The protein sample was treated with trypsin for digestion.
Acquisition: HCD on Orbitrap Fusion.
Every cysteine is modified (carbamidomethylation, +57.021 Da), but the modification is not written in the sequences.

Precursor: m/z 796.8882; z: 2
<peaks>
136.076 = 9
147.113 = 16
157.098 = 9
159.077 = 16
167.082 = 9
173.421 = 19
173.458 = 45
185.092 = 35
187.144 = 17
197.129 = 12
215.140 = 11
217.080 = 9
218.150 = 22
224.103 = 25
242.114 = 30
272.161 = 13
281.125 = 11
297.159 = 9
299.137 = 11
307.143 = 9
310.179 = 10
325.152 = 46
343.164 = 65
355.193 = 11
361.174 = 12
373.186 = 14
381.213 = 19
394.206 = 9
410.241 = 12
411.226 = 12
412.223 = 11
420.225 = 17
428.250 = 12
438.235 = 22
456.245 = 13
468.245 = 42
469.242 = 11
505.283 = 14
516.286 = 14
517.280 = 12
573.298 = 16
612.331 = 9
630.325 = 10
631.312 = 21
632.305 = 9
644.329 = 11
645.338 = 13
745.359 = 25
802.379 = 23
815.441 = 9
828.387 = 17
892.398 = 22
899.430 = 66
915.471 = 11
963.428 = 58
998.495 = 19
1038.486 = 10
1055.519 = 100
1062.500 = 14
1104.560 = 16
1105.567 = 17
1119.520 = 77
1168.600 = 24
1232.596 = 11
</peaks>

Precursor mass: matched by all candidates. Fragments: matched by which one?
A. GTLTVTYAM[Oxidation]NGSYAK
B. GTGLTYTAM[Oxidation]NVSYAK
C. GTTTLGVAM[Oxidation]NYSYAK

C, sequence GTTTLGVAM[Oxidation]NYSYAK. Matching the b and y ions to the spectrum gives 6 for A, 7 for B and 13 for C.

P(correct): 0.99
Fragment assignments: 136.076 -> immonium Y | 147.113 -> y1 | 159.077 -> b2 | 218.150 -> y2 | 242.114 -> b3-H2O | 272.161 -> internal TLG | 343.164 -> b4-H2O | 361.174 -> b4 | 381.213 -> y3 | 456.245 -> b5-H2O | 468.245 -> y4 | 612.331 -> b7-H2O | 631.312 -> y5 | 745.359 -> y6 | 828.387 -> y7-CH4SO | 892.398 -> y7 | 899.430 -> y8-CH4SO | 963.428 -> y8 | 998.495 -> y9-CH4SO | 1055.519 -> y10-CH4SO | 1062.500 -> y9 | 1119.520 -> y10 | 1168.600 -> y11-CH4SO | 1232.596 -> y11